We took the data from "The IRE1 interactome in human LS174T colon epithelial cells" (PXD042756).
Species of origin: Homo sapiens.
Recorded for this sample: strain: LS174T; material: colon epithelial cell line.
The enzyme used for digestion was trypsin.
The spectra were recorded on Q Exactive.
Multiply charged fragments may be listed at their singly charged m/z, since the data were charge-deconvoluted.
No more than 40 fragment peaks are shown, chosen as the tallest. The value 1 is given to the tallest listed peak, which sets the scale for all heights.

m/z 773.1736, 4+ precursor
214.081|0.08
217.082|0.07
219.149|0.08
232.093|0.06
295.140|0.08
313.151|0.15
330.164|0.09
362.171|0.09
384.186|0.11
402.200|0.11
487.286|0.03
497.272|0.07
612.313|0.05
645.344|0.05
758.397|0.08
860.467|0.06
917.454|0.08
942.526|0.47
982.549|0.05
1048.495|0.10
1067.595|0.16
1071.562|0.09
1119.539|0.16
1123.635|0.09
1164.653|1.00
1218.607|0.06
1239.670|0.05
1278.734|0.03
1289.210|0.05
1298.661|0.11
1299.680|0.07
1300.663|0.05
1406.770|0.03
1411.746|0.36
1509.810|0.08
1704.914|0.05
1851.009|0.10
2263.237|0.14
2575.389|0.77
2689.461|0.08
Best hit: SGSVALPSQWLLIGHHELPPVLHTTMLR
Estimated probability: 0.90
Mods: none | Elemental formula: C141H225N39O37S | Calculated monoisotopic mass: 3088.6644 Da | Error: +0.3 ppm | Matched intensity: 56% | Bonds covered: 10 of 27 | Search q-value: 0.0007 | Protein match: Serine/threonine-protein kinase/endoribonuclease IRE2 (ERN2, Q76MJ5) | Organism: Homo sapiens | Neutral mass: 3088.665 Da | Termini: one end was not made by the enzyme
Fragment ions: 214.081 [b3-H2O]; 232.093 [b3]; 313.151 [b4-H2O]; 384.186 [b5-H2O]; 402.200 [b5]; 497.272 [b6-H2O]; 612.313 [PSQWL internal]; 758.397 [y6]; 860.467 [y15-H2O^2+]; 982.549 [y17^2+]; 1067.595 [y9]; 1164.653 [y10]; 1239.670 [b12]; 1406.770 [y12]; 1851.009 [y16]; 2263.237 [y19]; 2575.389 [y22]